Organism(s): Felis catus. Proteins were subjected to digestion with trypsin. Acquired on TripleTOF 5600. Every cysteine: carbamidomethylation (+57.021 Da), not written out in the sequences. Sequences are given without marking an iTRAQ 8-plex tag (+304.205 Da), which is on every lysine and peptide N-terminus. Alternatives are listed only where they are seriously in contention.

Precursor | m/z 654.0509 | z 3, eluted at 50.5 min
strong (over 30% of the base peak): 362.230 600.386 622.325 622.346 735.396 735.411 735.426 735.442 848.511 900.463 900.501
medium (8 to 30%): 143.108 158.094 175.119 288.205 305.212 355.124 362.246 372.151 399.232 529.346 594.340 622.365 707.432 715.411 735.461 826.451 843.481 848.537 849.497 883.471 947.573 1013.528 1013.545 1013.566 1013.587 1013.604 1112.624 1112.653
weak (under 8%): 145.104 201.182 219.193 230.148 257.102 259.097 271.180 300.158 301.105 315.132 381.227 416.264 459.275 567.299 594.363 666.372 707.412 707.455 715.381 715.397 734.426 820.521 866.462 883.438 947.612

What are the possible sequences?
- GPYLLVLGQDAIQLR [0.99]

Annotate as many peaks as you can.
* 158.094 = y1-NH3
* 175.119 = y1
* 271.180 = y2-NH3
* 288.205 = y2
* 300.158 = DAI internal
* 305.212 = cleaved tag
* 315.132 = QDA internal
* 362.230 = b1
* 372.151 = GQDA internal
* 399.232 = y3-NH3
* 416.264 = y3
* 529.346 = y4
* 594.363 = a3
* 600.386 = y5
* 622.346 = b3
* 715.411 = y6
* 735.442 = b4
* 820.521 = a5
* 826.451 = y7-NH3
* 843.481 = y7
* 848.511 = b5
* 883.471 = y8-NH3
* 900.501 = y8
* 947.573 = b6
* 1013.566 = y9
* 1112.653 = y10

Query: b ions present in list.
b1, b3, b4, b5 and b6.